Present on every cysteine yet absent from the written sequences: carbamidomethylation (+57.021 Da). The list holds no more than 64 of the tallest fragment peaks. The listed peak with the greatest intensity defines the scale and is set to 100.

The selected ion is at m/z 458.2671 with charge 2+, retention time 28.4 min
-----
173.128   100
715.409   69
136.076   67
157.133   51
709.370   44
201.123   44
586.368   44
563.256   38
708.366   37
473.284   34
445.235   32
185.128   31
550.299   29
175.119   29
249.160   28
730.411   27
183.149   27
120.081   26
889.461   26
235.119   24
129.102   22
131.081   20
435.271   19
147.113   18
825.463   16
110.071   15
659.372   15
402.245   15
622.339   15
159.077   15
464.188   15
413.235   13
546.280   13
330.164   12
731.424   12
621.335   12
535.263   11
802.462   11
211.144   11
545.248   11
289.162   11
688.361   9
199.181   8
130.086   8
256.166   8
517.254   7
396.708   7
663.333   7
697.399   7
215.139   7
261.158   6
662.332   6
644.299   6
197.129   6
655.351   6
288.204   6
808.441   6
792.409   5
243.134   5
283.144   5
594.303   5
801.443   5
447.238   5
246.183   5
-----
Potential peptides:
1) SLELAINR [99%]
Share of listed intensity explained: 29% | Bonds covered: 6 of 7 | Measured neutral mass: 914.520 Da
Ion assignments:
- a(2), 173.128
- y(1), 175.119
- b(2), 201.123
- y(2), 289.162
- b(3), 330.164
- y(3), 402.245
- y(4), 473.284
- y(5), 586.368
- y(6)-H2O, 697.399
- y(6), 715.409

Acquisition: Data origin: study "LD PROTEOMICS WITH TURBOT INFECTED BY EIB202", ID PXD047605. Sample source (organism): Scophthalmus maximus. Conditions of this sample: material: liver lipid droplets; time: 48 hours post-injection; treatment: PBS injection (control). Digestion enzyme: trypsin. How were the spectra acquired? On Q Exactive HF, using HCD.